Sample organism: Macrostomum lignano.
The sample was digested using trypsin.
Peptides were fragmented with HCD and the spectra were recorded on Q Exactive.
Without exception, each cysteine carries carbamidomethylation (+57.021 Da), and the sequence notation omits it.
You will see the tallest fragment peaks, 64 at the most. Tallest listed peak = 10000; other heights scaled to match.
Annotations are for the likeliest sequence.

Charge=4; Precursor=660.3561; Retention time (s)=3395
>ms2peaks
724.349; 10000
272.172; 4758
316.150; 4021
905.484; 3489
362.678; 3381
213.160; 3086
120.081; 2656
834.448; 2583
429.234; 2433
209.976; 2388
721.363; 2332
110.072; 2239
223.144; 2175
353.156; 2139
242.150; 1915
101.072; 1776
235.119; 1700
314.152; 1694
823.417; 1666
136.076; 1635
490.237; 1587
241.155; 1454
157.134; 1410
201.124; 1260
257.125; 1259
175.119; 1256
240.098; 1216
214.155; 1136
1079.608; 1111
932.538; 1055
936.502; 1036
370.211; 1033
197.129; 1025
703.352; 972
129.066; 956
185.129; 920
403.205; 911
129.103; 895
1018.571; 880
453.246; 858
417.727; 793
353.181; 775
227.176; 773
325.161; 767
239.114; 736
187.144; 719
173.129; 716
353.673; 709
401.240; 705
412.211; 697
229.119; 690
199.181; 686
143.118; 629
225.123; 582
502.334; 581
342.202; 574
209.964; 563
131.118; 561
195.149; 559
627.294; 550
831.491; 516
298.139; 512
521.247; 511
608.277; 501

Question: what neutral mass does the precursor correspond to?
2637.395 Da, the result of (m/z minus 1.00728) times 4.

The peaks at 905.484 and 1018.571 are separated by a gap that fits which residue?
Spacing 113.087 -> leucine or isoleucine (L/I), residue mass 113.084.

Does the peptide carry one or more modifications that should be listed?
No modifications to list.

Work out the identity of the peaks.
y8+	724.349
internal-ISD	316.150
b10+	905.484
y8++	362.678
internal-LV	213.160
b9+	834.448
internal-ISDL	429.234
b8+	721.363
immonium H	110.072
b4+	353.156
internal-LQ	242.150
immonium Q	101.072
internal-HP	235.119
y7++	314.152
y9+	823.417
y6+	490.237
internal-IA-CO	157.134
internal-SL	201.124
internal-QQ	257.125
y1+	175.119
internal-LQ-CO	214.155
y10+	936.502
internal-LQQ	370.211
internal-VP	197.129
b8-H2O+	703.352
internal-GA	129.066
internal-IA	185.129
y5+	403.205
b11+	1018.571
b10++	453.246
b9++	417.727
internal-LI	227.176
a4+	325.161
internal-SL-CO	173.129
y8-H2O++	353.673
y9++	412.211
internal-DL	229.119
internal-LI-CO	199.181
internal-DLL	342.202
y7+	627.294
internal-ISD-H2O	298.139
b6+	521.247
b7+	608.277

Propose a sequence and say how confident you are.
SGAHPASLIALQQISDLLVPHSGGGGR
Certainty: 0.99

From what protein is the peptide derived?
Uncharacterized protein (BOX15_Mlig022882g3, A0A267H8C2), residues 79 to 105 (not unique: other genes encoding it, 3).

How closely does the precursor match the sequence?
Error -1.3 ppm vs. calculated m/z 660.3570.

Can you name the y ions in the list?
y1, y5, y6, y7, y8, y9 and y10.